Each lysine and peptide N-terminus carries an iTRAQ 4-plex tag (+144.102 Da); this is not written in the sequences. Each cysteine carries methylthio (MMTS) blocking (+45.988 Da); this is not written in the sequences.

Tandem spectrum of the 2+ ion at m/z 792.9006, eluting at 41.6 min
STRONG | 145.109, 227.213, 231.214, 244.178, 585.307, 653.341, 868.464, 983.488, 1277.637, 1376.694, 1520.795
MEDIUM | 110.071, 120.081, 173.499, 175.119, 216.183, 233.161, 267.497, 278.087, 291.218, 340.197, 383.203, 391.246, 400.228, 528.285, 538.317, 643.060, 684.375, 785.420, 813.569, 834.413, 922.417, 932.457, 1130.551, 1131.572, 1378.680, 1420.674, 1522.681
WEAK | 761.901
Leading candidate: VFFDM(ox)TVGGAPAGR
Confidence: secure
PTMs: oxidation on M5
Molecular formula: C68[13C]3H109N18[15N]O20S
Theoretical neutral mass: 1583.7888 Da
Error: -1.4 ppm
Bond coverage: 10 of 13
Order not fixed by the main ion series: G9-A10, P11-G13
Peaks accounted for: 120.081 -> imm(F), 145.109 -> intact tag, 175.119 -> y1, 216.183 -> a1, 244.178 -> b1, 383.203 -> y4-17, 391.246 -> b2, 400.228 -> y4, 528.285 -> y6, 538.317 -> b3, 585.307 -> y7, 653.341 -> b4, 684.375 -> y8, 785.420 -> y9, 868.464 -> y10-64, 932.457 -> y10, 983.488 -> y11-64, 1130.551 -> y12-64

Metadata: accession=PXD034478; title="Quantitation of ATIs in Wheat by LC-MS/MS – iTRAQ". The study covers Triticum aestivum and Triticum turgidum subsp. durum. Amylase/trypsin inhibitors (ATIs) were silenced in common wheat (Bobwhite, by RNAi) and durum wheat (Svevo, by CRISPR-Cas9 editing), and controls and silenced lines were compared by several LC-MS/MS quantitation approaches. In this iTRAQ dataset each durum or common wheat repetition combined the control cultivar (two channels) and one silenced line (two channels) in a 4-plex, fractionated into 12 high-pH fractions. The proteins had been digested by trypsin. Spectra from Q Exactive HF.